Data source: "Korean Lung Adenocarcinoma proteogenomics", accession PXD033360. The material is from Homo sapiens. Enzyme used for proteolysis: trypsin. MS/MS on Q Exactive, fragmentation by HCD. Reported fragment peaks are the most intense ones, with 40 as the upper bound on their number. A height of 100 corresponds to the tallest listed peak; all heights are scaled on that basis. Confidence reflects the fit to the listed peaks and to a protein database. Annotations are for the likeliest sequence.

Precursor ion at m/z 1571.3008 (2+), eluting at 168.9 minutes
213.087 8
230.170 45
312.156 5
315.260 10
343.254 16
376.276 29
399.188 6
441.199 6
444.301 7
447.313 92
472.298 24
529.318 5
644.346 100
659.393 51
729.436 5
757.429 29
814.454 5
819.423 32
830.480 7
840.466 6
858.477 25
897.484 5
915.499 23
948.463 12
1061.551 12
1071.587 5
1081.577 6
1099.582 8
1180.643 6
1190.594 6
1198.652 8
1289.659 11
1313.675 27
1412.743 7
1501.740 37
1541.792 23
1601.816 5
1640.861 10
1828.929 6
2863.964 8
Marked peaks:
- y1 +K[+229.1629], 376.276
- y2 +A, 447.313
- y4 +PD, 659.393
- y5 +C[+57.0215], 819.423
- y6 +E, 948.463
- y7 +L, 1061.551
- y8 +E, 1190.594
- y9 +V, 1289.659
- y11 +PD, 1501.740
- y14 +VEV, 1828.929
- b1 +[+229.1629]-L, 343.254
- b2 +E, 472.298
- b3 +G, 529.318
- b4 +D, 644.346
- b5 +L, 757.429
- b6 +T, 858.477
- b7 +G, 915.499
- b9 +PS, 1099.582
- b10 +V, 1198.652
- b11 +D, 1313.675
- b12 +V, 1412.743
- b13 +E, 1541.792
- b14 +V, 1640.861
- b6-H2O, 840.466
- b7-H2O, 897.484
- b9-H2O, 1081.577
- b10-H2O, 1180.643
- a1, 315.260
- a2, 444.301
- a5, 729.436
- a6, 830.480
- a9, 1071.587
- internal-PD, 213.087
- internal-VPD, 312.156
- internal-PSVD, 399.188
- internal-EVPD, 441.199
- tag ion, 230.170
Peptide call: [+229.1629]-LEGDLTGPSVDVEVPDVELEC[+57.0215]PDAK[+229.1629]
Probability: 0.99
Next best: none found
Modifications: a TMT 6/10/11-plex tag on the N-terminus, carbamidomethylation on C21 and a TMT 6/10/11-plex tag on K25 | Elemental formula: C130[13C]8H223N29[15N]2O49S | Error: +0.9 ppm | Intensity explained: 97% | Bonds covered: 21 of 24 | From protein: Neuroblast differentiation-associated protein AHNAK (AHNAK, Q09666) | Protein positions: 2142-2166